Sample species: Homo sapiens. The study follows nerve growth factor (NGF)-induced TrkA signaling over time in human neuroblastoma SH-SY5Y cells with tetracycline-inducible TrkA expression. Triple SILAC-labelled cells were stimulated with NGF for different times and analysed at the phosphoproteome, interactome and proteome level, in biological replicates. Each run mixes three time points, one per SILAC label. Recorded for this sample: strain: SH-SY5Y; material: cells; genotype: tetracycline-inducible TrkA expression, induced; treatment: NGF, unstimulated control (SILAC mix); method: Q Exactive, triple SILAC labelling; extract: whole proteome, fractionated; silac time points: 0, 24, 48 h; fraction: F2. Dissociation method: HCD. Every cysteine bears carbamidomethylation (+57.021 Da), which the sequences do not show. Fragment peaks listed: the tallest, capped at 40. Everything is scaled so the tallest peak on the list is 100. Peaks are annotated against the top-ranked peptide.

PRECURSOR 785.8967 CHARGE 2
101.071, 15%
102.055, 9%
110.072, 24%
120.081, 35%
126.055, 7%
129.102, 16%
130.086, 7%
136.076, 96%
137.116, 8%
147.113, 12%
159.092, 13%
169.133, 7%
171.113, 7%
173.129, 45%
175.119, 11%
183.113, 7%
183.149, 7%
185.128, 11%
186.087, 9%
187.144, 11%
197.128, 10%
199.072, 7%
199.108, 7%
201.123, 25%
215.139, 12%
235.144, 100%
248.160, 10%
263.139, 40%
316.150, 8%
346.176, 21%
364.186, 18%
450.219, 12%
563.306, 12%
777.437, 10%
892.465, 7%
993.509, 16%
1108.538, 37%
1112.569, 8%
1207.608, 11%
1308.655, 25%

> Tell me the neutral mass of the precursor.
Neutral mass: 1569.779 Da; formula: (m/z − 1.00728) × 2.

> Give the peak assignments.
y1-18 at 129.102, y1-17 at 130.086, imm(Y) at 136.076, y1 at 147.113, internal VT-28 at 173.129, internal VT-18 at 183.113, internal TL-28 at 187.144, internal TL-18 at 197.128, internal VT at 201.123, internal TL at 215.139, a2 at 235.144, y2 at 248.160, b2 at 263.139, internal TVD at 316.150, b3-18 at 346.176, b3 at 364.186, y4 at 450.219, y5 at 563.306, y7 at 777.437, y8 at 892.465, y9 at 993.509, y10 at 1108.538, y11 at 1207.608, y12 at 1308.655

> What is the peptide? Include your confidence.
YVTVDTDTLLSDTK
Conf.: 99%
Lower-ranked matches: none found

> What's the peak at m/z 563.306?
m/z 563.306 is due to y5, that is, the last 5 residues (LSDTK), charge 1+.

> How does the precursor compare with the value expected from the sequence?
theoretical_mz=785.8960; error=+0.9 ppm.